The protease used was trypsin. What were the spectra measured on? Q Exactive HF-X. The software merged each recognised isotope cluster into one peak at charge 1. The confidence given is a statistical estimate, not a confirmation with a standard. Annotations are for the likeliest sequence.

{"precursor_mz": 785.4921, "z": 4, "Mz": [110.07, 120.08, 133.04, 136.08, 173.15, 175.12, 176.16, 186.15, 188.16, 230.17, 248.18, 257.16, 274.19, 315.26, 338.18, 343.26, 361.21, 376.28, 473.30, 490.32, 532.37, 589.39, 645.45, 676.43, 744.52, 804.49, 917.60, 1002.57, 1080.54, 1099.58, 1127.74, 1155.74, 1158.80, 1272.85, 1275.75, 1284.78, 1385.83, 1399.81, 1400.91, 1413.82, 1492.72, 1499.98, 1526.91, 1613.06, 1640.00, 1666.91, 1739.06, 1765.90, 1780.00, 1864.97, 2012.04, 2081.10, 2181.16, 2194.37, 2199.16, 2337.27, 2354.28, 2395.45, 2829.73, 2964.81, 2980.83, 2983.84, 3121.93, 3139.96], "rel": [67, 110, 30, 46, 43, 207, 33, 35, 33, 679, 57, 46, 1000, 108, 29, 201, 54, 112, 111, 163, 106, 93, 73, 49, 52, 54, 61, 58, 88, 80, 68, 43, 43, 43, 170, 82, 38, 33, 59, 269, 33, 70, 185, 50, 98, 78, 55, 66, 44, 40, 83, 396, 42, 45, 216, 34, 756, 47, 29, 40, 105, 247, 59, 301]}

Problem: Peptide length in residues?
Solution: Its length is 20 residues.

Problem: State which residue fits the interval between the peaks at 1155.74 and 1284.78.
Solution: Gap of 129.04 observed, consistent with residue mass 129.04 for glutamate (E).

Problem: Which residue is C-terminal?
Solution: The residue is lysine (K).

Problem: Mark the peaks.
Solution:
- 376.28: y1 +K(tmt)
- 532.37: y3 +GV
- 645.45: y4 +I
- 744.52: y5 +V
- 1158.80: y7 +GK(tmt)
- 1272.85: y8 +N
- 1400.91: y9 +Q
- 1499.98: y10 +V
- 1613.06: y11 +I
- 2194.37: y16
- 361.21: b1 +(tmt)-M
- 473.30: b4++ +LNK(tmt)
- 1155.74: b6 +PI
- 1284.78: b7 +E
- 1413.82: b8 +E
- 1526.91: b9 +I
- 1640.00: b10 +I
- 1739.06: b11 +V
- 2395.45: b15
- 1127.74: a6
- 1385.83: a8
- 230.17: cleaved tag

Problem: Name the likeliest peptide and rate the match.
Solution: (tmt)-MLNK(tmt)PIEEIIVQNGK(tmt)VIGVK(tmt)
Assignment confidence: 0.99